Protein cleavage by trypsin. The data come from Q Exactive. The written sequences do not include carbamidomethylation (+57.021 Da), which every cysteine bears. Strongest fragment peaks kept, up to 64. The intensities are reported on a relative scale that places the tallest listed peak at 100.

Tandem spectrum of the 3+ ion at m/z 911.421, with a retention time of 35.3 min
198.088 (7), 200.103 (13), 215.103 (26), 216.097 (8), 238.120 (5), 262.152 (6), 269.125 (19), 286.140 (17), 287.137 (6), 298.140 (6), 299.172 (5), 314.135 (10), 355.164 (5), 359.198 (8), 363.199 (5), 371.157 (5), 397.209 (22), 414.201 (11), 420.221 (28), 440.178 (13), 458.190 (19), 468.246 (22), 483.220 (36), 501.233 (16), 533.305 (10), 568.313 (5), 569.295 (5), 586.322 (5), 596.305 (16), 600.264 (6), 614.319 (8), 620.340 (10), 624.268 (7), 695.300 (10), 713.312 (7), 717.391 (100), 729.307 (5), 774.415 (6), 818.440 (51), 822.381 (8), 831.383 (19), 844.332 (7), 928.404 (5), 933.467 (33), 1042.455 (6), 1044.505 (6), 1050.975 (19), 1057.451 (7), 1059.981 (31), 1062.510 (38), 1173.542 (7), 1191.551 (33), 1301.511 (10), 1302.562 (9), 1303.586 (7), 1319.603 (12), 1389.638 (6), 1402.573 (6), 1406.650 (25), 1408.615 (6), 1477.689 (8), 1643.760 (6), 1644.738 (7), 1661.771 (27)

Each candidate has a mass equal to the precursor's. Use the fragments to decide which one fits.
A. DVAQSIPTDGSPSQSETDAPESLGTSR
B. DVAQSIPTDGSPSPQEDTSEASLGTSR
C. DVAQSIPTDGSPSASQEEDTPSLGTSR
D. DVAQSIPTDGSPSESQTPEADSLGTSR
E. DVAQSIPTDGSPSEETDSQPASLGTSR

Choice C (DVAQSIPTDGSPSASQEEDTPSLGTSR). Ion types: b and y; matched: 14 for A, 14 for B, 22 for C, 14 for D and 14 for E.

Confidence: almost certain, 99%
Peak labels: 198.088 int QS-18, 200.103 int AQ, 215.103 b2, 216.097 int QS, 262.152 y2, 269.125 int AQS-18, 286.140 b3, 287.137 int AQS, 299.172 int VAQ, 314.135 int PTD, 359.198 y7(2+), 363.199 y3, 371.157 int PTDG, 414.201 b4, 420.221 y4, 458.190 int PTDGS, 483.220 b5-18, 501.233 b5, 533.305 y5, 586.322 a6, 596.305 b6-18, 600.264 int PSASQE, 614.319 b6, 620.340 y6, 717.391 y7, 818.440 y8, 822.381 y16-18(2+), 831.383 y16(2+), 933.467 y9, 1044.505 y10-18, 1050.975 y21-18(2+), 1059.981 y21(2+), 1062.510 y10, 1173.542 y11-18, 1191.551 y11, 1319.603 y12, 1406.650 y13, 1477.689 y14, 1643.760 y16-18, 1644.738 y16-17, 1661.771 y16